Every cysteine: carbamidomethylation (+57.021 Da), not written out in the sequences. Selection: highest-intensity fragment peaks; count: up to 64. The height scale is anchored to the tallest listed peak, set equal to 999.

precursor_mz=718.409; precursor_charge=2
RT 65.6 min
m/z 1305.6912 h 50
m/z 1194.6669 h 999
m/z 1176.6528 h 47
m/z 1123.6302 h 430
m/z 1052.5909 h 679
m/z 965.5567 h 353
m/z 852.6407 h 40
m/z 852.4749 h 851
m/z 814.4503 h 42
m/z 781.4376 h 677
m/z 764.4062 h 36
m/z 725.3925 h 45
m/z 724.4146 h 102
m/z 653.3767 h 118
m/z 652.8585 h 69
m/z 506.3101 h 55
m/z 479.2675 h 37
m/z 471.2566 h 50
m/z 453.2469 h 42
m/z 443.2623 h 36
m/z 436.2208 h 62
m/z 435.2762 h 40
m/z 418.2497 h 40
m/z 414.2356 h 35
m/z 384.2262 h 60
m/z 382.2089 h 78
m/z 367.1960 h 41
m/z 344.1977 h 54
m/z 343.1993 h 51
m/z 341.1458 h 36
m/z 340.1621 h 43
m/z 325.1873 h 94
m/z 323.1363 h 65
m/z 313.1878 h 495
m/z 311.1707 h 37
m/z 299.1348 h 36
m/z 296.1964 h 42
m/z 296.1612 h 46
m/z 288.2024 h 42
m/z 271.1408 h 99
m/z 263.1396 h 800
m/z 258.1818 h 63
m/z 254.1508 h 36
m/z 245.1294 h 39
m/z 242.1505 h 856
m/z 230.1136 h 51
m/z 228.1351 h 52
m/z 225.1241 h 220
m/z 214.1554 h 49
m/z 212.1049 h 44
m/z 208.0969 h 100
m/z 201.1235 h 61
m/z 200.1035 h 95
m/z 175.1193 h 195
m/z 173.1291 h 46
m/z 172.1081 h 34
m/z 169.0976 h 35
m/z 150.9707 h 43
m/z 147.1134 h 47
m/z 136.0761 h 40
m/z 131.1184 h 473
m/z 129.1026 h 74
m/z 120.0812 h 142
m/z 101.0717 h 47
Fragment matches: 175.12: y1, 288.20: y2, 435.28: y3, 506.31: y4, 653.38: y5, 724.41: y6, 781.44: y7, 852.47: y8, 965.56: y9, 1052.59: y10, 1123.63: y11, 1194.67: y12, 242.15: b2, 313.19: b3, 384.23: b4, 471.26: b5, 418.25: y3-NH3, 764.41: y7-NH3, 1176.65: y12-H2O, 1305.69: y13-NH3, 652.86: y13-H2O^2, 225.12: b2-NH3, 296.16: b3-NH3, 367.20: b4-NH3, 453.25: b5-H2O, 214.16: a2, 443.26: a5, 172.11: int QA-CO, 173.13: int SL-CO, 200.10: int QA, 201.12: int SL, 212.10: int AAS-H2O, 230.11: int AAS, 271.14: int QAA, 343.20: int AASL, 479.27: int FAFL, 101.07: imm. Q, 120.08: imm. F
Candidate: LQAASLAGAFAFLR
Probability: 99%
Could also be: n/a
Modified residues: none | Theoretical neutral mass: 1434.7983 Da | Intensity explained: 75% | Backbone bonds with an ion: 12 of 13 | Source protein: Uncharacterized protein (FUG_LOCUS541864, A0A679NQF5) | Location: 369-382 | Species: Gibberella zeae | Measured neutral mass: 1434.803 Da

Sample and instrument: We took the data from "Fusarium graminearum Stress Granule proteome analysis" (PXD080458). Sample from Fusarium graminearum. Conditions of this sample: extract: stress granule-enriched fraction. Protease for the digest: trypsin. MS used: Q Exactive.